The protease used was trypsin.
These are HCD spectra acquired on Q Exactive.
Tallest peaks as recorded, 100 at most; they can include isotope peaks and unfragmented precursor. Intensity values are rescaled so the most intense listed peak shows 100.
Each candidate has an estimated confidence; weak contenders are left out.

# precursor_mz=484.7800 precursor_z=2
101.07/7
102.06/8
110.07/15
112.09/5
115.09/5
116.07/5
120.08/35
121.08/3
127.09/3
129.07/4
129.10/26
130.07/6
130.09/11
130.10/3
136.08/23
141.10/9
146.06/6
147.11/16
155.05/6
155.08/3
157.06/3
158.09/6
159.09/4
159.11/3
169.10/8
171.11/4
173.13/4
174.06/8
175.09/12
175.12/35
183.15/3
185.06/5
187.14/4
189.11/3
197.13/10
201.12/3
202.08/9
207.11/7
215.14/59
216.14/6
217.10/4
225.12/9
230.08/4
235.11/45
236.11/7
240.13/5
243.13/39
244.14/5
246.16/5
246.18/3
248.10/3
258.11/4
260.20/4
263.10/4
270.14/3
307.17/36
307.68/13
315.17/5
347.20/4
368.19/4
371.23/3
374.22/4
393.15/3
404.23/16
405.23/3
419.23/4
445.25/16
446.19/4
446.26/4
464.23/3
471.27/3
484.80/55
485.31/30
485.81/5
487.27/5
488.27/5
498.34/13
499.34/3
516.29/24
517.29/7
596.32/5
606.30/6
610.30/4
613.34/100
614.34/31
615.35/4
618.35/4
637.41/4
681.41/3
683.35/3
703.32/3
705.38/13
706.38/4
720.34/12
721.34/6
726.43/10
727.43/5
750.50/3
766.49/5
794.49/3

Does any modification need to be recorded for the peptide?
Nope.

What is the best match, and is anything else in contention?
ELLPAAQAR
Certainty: 99%
Competing matches: none found

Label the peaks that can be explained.
101.07 Q immonium | 102.06 a1 | 112.09 R-NH3 immonium | 141.10 internal PA-CO | 158.09 y1-NH3 | 169.10 internal PA | 175.12 y1 | 215.14 a2 | 216.14 a2 13C | 225.12 b2-H2O | 240.13 internal PAA | 243.13 b2 | 244.14 b2 13C | 246.16 y2 | 307.17 y6^2 | 307.68 y6^2 13C | 368.19 internal PAAQ | 374.22 y3 | 445.25 y4 | 446.26 y4 13C | 516.29 y5 | 517.29 y5 13C | 596.32 y6-NH3 | 613.34 y6 | 614.34 y6 13C | 615.35 y6 13C2 | 726.43 y7 | 727.43 y7 13C

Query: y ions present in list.
y1, y2, y3, y4, y5, y6 and y7.

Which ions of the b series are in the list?
b2.